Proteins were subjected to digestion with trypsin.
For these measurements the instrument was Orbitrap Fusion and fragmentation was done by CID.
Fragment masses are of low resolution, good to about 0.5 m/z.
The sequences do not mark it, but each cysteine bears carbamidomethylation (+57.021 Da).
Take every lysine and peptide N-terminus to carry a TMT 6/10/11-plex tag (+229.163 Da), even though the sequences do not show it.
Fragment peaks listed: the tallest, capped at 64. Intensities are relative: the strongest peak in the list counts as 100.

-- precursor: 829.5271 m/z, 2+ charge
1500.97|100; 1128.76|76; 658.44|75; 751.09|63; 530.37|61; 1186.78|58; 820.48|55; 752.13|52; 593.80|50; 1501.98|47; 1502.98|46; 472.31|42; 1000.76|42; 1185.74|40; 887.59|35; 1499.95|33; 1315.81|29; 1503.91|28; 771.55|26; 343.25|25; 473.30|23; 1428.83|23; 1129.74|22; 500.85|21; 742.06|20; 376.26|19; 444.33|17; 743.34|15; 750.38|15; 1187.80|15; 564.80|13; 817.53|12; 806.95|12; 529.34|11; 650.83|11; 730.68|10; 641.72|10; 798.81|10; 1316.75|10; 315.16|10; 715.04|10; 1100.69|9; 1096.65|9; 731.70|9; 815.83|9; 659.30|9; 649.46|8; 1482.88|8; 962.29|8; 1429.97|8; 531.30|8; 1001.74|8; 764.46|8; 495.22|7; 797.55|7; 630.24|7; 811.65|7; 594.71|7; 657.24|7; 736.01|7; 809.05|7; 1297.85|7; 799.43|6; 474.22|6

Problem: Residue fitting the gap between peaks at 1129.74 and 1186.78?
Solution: It works out to 57.04, which fits glycine (G) (residue mass 57.02).

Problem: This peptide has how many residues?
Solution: 9 residues long.

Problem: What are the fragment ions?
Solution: 315.16 a1, 343.25 b1, 376.26 y1, 444.33 a2, 472.31 b2, 473.30 y2, 474.22 y2+i, 500.85 y5(2+), 529.34 b3, 530.37 y3, 531.30 y3+i, 649.46 y8-H2O(2+), 658.44 b4 or y8(2+), 771.55 b5, 820.48 precursor-H2O(2+), 887.59 y4, 1000.76 y5, 1001.74 y5+i, 1100.69 a6, 1128.76 b6, 1129.74 y6, 1185.74 b7, 1186.78 y7, 1187.80 y7+i, 1297.85 y8-H2O, 1315.81 y8, 1316.75 y8+i

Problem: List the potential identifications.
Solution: LEGELKGPK [99%]

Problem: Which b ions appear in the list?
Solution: b1, b2, b3, b5, b6 and b7.

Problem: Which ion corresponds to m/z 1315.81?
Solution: The peak at m/z 1315.81 belongs to y8, i.e. the last 8 residues (EGELKGPK), charge 1+.

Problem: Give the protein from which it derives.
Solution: Neuroblast differentiation-associated protein AHNAK (AHNAK, Q09666), residues 722 to 730.

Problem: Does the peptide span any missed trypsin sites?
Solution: Cleavage was missed after K6, for a total of 1.